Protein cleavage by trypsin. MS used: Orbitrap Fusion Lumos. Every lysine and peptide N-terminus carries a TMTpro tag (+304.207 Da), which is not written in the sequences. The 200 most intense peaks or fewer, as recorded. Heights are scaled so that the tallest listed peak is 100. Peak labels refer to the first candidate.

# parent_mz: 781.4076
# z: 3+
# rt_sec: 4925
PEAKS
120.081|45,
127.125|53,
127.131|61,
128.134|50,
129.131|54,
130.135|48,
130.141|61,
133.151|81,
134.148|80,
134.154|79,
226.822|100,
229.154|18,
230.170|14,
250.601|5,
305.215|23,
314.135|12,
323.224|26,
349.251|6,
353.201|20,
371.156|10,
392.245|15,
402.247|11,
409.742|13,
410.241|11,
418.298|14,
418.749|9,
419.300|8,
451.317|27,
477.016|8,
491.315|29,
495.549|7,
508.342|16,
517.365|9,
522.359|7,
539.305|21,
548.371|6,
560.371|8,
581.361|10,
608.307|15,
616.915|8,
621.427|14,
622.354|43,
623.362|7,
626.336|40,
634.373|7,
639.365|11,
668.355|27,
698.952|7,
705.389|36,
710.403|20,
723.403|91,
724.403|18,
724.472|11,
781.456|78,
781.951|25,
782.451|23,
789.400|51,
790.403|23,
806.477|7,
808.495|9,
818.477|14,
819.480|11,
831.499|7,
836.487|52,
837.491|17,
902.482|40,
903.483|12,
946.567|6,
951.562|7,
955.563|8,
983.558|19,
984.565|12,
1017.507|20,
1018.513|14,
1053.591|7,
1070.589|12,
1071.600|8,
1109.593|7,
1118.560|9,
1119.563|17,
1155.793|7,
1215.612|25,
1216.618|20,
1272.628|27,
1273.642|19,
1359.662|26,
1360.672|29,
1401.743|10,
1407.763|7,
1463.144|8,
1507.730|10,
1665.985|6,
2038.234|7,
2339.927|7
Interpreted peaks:
imm F: 120.08
tag reporter: 127.13
tag reporter: 127.13
tag reporter: 128.13
tag reporter: 129.13
tag reporter: 130.14
tag reporter: 130.14
tag reporter: 133.15
tag reporter: 134.15
tag reporter: 134.15
whole tag: 305.22
internal PTD: 314.14
internal GPTD: 371.16
b1: 392.25
y3: 402.25
b2: 491.32
y4: 539.31
y10++: 608.31
b3: 622.35
b3 isotope: 623.36
y5: 626.34
b4-H2O: 705.39
b4: 723.40
b4 isotope: 724.40
y6: 789.40
y6 isotope: 790.40
a5: 808.50
b5-H2O: 818.48
b5-H2O isotope: 819.48
b5: 836.49
b5 isotope: 837.49
y7: 902.48
y7 isotope: 903.48
a6: 955.56
b6: 983.56
b6 isotope: 984.57
y8: 1017.51
y8 isotope: 1018.51
b7: 1070.59
b7 isotope: 1071.60
b8-H2O: 1109.59
y9: 1118.56
y10: 1215.61
y10 isotope: 1216.62
y11: 1272.63
y11 isotope: 1273.64
y12: 1359.66
y12 isotope: 1360.67
Leading candidate: SVMTLFSGPTDIYSHQVR (confidence 99%)
Modifications: only the fixed ones | Chemical formula: C98[13C]7H165N25[15N]2O31S | Monoisotopic mass: 2341.2061 Da | Error: -2.2 ppm | Bonds covered: 15 of 17 | Measured neutral mass: 2341.201 Da